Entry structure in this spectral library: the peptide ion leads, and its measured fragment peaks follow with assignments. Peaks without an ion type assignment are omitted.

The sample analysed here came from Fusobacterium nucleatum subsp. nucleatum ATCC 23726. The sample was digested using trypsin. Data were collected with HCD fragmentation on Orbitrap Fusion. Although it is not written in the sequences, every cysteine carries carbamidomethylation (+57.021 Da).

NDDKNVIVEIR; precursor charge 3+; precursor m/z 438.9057
158.092 16 y1-NH3
175.119 48 y1
230.075 8 b2
271.177 11 y2-NH3
288.204 61 y2
399.237 6 y3-H2O
417.245 27 y3
456.174 6 b4-NH3
473.208 10 b4
516.316 100 y4
569.229 6 b5-H2O
570.224 11 b5-NH3
587.249 25 b5
629.403 22 y5
658.322 10 a6
686.312 24 b6
842.510 6 y7
Certainty: 99%

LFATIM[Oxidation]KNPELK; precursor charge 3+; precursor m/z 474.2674
129.104 70 y1-H2O
130.088 37 y1-NH3
147.114 52 y1
233.168 100 a2
260.201 63 y2
261.162 21 b2
302.153 14 internal-FAT-H2O
320.166 18 internal-FAT
340.193 10 internal-PEL
406.244 10 y7-CH4SO++
433.251 15 b4
438.240 19 y7++
462.787 8 y8-CH4SO++
486.299 58 y4
494.789 15 y8++
513.312 16 y9-CH4SO++
545.311 15 y9++
548.827 19 y10-CH4SO++
580.833 12 y10++
581.332 13 y10++ M+1
600.343 31 y5
654.367 11 y11++
728.440 37 y6
811.481 48 y7-CH4SO
875.483 31 y7
988.559 11 y8
Certainty: 99%

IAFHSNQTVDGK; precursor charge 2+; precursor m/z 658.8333
120.082 34 imm F
129.104 75 y1-H2O
130.088 19 y1-NH3
147.114 46 y1
157.135 23 a2
185.132 35 b2
186.127 16 y2-H2O
204.137 100 y2
301.152 10 y3-H2O
319.166 58 y3
356.175 18 internal-AFH
418.231 18 y4
484.247 26 y9-H2O++
493.247 58 y9++
519.281 17 y5
556.288 12 b5
558.276 14 y10-NH3++
602.310 11 y11++
649.830 11 p-H2O++
650.335 11 p-NH3++
761.383 14 y7
830.403 13 y8-H2O
848.425 86 y8
881.434 14 b8-H2O
882.412 14 b8-NH3
985.496 25 y9
1114.528 14 y10-H2O
Certainty: 99%